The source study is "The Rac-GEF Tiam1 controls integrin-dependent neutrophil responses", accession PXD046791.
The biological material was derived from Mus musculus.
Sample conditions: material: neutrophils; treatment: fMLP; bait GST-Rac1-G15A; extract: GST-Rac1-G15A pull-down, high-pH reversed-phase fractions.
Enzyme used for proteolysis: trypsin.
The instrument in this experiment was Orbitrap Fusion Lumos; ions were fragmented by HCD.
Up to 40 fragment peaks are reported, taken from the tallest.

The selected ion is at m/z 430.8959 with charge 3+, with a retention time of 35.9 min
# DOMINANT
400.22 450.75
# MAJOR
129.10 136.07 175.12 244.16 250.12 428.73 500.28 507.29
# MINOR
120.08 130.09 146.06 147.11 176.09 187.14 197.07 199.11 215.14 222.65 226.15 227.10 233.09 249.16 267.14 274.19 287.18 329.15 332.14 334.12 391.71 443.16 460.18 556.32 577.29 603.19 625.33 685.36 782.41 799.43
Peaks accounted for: y_1 175.12 | y_3^2 222.65 | y_4^2 287.18 | y_6 799.43 | y_6^2 400.22 | y_7^2 450.75 | y_8^2 507.29 | y_4-NH3 556.32 | y_5-NH3 685.36 | y_6-NH3 782.41 | y_6-NH3^2 391.71 | a_2 250.12 | int(IT-CO) 187.14 | int(TP) 199.11 | int(IT) 215.14 | int(PE) 227.10 | int(PEELR) 625.33 | immonium Y 136.07
What it could be:
  NYITPEELRR (prob. 99%)
Mods: none
Molecular formula: C56H91N17O18
Calculated monoisotopic mass: 1289.6728 Da
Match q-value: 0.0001
From protein: Alpha-actinin-3 (Actn3, O88990)
Protein's organism: Mus musculus